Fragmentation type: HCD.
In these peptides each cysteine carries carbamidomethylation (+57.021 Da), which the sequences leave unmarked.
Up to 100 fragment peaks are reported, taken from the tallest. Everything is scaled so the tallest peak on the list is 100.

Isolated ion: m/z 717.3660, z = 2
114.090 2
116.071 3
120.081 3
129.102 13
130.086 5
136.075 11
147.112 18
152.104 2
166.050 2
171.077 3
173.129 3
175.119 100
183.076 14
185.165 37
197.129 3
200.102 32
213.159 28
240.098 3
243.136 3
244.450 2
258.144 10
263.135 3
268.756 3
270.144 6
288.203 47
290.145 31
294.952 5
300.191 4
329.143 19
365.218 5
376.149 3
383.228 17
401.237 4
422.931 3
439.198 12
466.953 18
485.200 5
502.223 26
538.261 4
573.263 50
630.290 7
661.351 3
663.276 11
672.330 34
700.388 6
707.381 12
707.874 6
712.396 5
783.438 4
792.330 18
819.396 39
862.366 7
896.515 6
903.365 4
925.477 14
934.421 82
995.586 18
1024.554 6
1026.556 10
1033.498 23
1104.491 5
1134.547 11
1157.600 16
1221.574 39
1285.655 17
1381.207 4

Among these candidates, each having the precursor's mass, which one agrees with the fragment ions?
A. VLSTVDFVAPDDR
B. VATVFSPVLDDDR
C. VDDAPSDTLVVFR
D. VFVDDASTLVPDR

Selected: A, VLSTVDFVAPDDR.

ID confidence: 99%
Peak labels: F immonium (120.08); y1 (175.12); a2 (185.17); b2 (213.16); y2 (290.15); b3 (300.19); b4-18 (383.23); b4 (401.24); y4-17 (485.20); y4 (502.22); y5 (573.26); y6 (672.33); y7 (819.40); y8 (934.42); y9 (1033.50); y10 (1134.55); y11 (1221.57)